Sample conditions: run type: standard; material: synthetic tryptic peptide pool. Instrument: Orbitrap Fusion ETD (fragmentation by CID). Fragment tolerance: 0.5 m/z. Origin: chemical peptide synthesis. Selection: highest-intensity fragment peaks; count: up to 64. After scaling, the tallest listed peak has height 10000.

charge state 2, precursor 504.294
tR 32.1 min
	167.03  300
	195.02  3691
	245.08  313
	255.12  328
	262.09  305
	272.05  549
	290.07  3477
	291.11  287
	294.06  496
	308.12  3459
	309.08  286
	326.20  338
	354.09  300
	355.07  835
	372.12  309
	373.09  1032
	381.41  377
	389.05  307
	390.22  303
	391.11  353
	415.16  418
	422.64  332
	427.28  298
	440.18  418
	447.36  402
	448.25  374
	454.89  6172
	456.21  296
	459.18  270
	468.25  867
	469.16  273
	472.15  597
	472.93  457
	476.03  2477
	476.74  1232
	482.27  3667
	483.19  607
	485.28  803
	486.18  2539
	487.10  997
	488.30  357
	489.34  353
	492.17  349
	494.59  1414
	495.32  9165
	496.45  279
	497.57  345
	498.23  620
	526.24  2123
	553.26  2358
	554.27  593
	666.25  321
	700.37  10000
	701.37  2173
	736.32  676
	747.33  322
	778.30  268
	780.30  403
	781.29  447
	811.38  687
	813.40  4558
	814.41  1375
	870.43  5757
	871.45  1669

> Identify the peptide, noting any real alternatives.
#1 HGIFAPLPR (99%)

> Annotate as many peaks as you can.
700.37 (y6+); 495.32 (precursor-H2O++); 870.43 (y8+); 813.40 (y7+); 195.02 (b2+); 482.27 (y4+); 290.07 (b3-H2O+); 308.12 (b3+); 553.26 (y5+); 701.37 (y6+ isotope); 526.24 (b5+); 871.45 (y8+ isotope); 814.41 (y7+ isotope); 736.32 (b7+); 498.23 (a5+); 483.19 (y4+ isotope); 554.27 (y5+ isotope); 272.05 (y2+); 255.12 (y2-NH3+); 167.03 (a2+)